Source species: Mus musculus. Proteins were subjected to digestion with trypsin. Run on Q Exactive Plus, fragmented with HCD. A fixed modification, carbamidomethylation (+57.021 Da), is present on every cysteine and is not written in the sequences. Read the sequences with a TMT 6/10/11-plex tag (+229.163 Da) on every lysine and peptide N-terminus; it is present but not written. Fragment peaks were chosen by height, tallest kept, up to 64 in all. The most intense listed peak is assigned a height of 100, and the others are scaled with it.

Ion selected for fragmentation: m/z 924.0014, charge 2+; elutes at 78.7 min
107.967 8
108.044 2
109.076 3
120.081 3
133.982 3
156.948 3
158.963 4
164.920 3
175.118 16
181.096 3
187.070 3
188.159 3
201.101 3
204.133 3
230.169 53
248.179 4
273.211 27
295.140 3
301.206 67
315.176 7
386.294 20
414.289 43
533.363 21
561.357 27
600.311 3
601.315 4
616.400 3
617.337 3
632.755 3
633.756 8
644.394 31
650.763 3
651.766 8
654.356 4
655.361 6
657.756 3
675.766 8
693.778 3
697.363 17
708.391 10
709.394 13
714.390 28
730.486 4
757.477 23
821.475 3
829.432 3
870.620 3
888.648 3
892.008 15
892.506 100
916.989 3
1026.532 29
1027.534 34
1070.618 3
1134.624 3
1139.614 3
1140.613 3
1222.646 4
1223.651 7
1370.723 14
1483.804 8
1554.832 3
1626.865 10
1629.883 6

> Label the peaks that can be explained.
| m/z | ion |
|---|---|
| 175.118 | y1 |
| 617.337 | y5 |
| 714.390 | y6 |
| 1026.532 | y9 |
| 1139.614 | y10 |
| 301.206 | b1 |
| 414.289 | b2 |
| 561.357 | b3 |
| 708.391 | b4 |
| 821.475 | b5 |
| 600.311 | y5-NH3 |
| 697.363 | y6-NH3 |
| 1222.646 | y11-CH4SO |
| 644.394 | b4-CH4SO |
| 757.477 | b5-CH4SO |
| 273.211 | a1 |
| 386.294 | a2 |
| 533.363 | a3 |
| 892.008 | prec-CH4SO^2 |
| 120.081 | imm F |
| 230.169 | whole tag |
| 1027.534 | y9 isotope |
| 1140.613 | y10 isotope |

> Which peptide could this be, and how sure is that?
AIFM(+15.99)IPTNPPPTFR (firm, 99%)

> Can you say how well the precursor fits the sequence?
m/z (calc) = 924.0080; error = -7.1 ppm.

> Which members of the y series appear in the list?
y1, y5, y6, y9 and y10.

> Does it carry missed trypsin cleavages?
None were missed.